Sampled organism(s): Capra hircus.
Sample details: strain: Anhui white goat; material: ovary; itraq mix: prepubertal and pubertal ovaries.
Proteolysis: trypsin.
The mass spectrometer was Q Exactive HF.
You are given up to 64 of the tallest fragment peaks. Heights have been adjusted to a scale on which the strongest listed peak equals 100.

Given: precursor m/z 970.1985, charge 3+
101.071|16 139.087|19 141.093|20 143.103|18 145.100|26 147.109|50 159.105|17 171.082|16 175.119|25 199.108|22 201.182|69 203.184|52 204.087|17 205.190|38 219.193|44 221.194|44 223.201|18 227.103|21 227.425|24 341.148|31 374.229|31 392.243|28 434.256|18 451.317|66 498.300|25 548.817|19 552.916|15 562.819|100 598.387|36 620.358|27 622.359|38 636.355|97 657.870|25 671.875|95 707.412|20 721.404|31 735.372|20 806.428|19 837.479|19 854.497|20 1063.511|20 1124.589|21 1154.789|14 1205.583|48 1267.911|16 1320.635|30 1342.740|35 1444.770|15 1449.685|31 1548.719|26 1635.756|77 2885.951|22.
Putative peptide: [iTRAQ8plex]-EK[iTRAQ8plex]EEFAVPENSSVQQFK[iTRAQ8plex] (99%)
Calculated mass: 2907.5746 Da | Matched intensity: 33% | Bonds covered: 9 of 16 | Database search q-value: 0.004 | Organism: Capra hircus | Measured neutral mass: 2907.574 Da
Fragment ions:
- imm Q, 101.071
- b1, 434.256
- y1, 451.317
- b3 2+, 498.300
- b4 2+, 562.819
- y2, 598.387
- b5 2+, 636.355
- b6 2+, 671.875
- b7 2+, 721.404
- y4-NH3, 837.479
- y4, 854.497
- b6, 1342.740